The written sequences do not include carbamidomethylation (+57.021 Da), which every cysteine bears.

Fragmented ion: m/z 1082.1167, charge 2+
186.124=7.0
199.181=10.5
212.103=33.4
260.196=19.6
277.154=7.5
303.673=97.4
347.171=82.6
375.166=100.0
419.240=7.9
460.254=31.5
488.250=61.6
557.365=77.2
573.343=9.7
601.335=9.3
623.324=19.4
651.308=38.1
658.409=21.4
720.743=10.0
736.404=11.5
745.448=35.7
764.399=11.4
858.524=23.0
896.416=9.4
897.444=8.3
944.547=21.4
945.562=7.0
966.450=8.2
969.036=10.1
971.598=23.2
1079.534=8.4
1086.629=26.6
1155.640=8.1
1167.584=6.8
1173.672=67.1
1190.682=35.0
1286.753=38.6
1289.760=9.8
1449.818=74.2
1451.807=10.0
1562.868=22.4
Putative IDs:
1. ILPGGYIYLSDLLSTPSILK (0.99)
Modifications: none; Molecular formula: C103H167N21O29; Mass error: -2.3 ppm; Share of listed intensity explained: 61%; Protein: Pur operon repressor (purR, A0AAX1K0C5); Organism: Streptococcus mutans; Observed mass: 2162.219 Da; Stretches of unproven order: P3-Y6, P16-I18, L19-K20
Assigned peaks:
y2+ +LK	260.196
y5+ +PSI	557.365
y6+ +T	658.409
y7+ +S	745.448
y8+ +L	858.524
y9+ +L	971.598
y10+ +D	1086.629
y11+ +S	1173.672
y12+ +L	1286.753
y13+ +Y	1449.818
y18++	969.036
b6+	601.335
y11-H2O+	1155.640
a2+	199.181
a6+	573.343
int. PGG	212.103
int. PGGY	375.166
int. PGGYI	488.250
int. PGGYIY	651.308

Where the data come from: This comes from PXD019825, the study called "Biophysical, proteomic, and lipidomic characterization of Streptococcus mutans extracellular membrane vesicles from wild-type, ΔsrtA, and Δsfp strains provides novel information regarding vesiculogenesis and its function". The sample derives from Streptococcus mutans serotype C. The digesting enzyme was trypsin. Acquired on Q Exactive HF.